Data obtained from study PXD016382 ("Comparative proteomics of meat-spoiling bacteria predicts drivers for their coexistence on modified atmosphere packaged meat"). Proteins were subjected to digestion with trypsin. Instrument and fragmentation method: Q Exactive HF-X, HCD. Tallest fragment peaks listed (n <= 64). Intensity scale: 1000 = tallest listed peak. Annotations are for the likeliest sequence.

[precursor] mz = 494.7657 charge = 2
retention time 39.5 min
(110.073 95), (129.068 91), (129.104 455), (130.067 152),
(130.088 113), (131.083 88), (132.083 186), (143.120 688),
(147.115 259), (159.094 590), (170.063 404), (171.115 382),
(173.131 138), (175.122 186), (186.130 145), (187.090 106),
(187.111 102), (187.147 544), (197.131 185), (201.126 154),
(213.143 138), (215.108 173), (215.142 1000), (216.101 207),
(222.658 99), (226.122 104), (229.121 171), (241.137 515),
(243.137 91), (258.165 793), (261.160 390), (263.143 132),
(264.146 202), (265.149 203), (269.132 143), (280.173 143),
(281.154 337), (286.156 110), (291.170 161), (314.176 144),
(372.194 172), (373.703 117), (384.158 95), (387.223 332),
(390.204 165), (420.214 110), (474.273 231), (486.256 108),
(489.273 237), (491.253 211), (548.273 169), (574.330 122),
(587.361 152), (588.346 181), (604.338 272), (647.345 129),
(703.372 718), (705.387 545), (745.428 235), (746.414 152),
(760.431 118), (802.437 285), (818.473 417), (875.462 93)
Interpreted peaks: 147.115 y1+ +K; 261.160 y2+ +N; 390.204 y3+ +E; 489.273 y4+ +V; 588.346 y5+ +V; 703.372 y6+ +D; 802.437 y7+ +V; 286.156 b2+ +WV; 129.104 y1-H2O+; 130.088 y1-NH3+; 372.194 y3-H2O+; 258.165 a2+; 486.256 precursor-NH3++; 314.176 internal VDV; 159.094 Imm-W
Assignment: WVDVVENK (confidence 0.99)
Modifications: none
Chemical formula: C45H69N11O14
Calculated mass: 987.5025 Da
Precursor mass error: +14.5 ppm
Matched intensity: 30%
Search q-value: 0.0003
Source protein: Oligopeptidase F (pepF, A0A1D2KUE0)
Observed mass: 987.517 Da
Stretches of unproven order: none
Likely co-fragmented peptide: AVITLAEGSK, charge 2, m/z 494.79; its peaks: 171.115 b2+; 291.170 y3+; 420.214 y4+; 491.253 y5+; 604.338 y6+; 705.387 y7+; 818.473 y8+